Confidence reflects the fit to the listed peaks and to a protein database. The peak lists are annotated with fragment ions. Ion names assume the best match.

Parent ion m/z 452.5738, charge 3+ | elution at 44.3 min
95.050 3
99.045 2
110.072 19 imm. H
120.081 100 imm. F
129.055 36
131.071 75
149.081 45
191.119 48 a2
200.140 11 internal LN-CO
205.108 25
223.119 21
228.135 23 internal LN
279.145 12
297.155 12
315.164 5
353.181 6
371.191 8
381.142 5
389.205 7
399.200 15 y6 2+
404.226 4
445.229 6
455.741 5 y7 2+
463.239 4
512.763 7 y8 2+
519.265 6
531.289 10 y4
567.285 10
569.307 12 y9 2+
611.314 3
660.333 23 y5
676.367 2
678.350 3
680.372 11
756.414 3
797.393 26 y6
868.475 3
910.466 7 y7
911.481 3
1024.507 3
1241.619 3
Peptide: AFLNIHENIER, firm, 99%
Modifications: none
Chemical formula: C60H94N18O18
Precursor error: +0.2 ppm
Matched intensity: 48%
Cleavages seen: 6 of 10
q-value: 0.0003
Species: Plasmodium falciparum
Residues the ladder does not order: A1-F2, N8-R11

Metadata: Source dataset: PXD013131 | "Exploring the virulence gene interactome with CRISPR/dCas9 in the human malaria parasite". Species: Plasmodium falciparum 3D7. The study identifies proteins associated with var virulence gene regulatory elements in Plasmodium falciparum by targeting a tagged, catalytically inactive Cas9 to var promoters or introns, cross-linking, and immunoprecipitating chromatin for label-free proteomics. A non-targeted dCas9 strain served as background control, with replicate immunoprecipitations per strain. Experimental condition: strain: 3D7. The enzyme used for digestion was trypsin. Acquisition: HCD on Q Exactive HF-X.